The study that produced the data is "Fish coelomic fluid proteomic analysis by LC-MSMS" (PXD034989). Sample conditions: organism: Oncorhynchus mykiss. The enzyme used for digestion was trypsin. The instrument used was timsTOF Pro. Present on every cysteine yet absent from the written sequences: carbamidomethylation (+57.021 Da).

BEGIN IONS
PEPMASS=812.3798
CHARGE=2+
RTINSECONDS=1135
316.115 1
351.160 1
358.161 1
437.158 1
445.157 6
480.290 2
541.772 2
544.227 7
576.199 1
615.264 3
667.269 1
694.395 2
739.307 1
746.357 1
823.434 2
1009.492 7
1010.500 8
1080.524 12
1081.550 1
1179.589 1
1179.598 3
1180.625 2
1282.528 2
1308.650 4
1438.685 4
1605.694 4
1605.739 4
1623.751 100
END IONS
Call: DAEEVAGEEVDHPVK
Estimated probability: 99%
Modified residues: none
Molecular formula: C68H106N18O28
Precursor mass error: +1.6 ppm
Matched intensity: 85%
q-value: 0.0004
Observed mass: 1622.745 Da
Peak assignments: 316.115 is b3+, 358.161 is internal-EEV, 445.157 is b4+, 480.290 is y4+, 544.227 is b5+, 615.264 is b6+, 694.395 is y6+, 746.357 is y14-NH3++, 823.434 is y7+, 1009.492 is y9+, 1010.500 is y9+ M+1, 1080.524 is y10+, 1179.598 is y11+, 1308.650 is y12+, 1623.751 is precursor+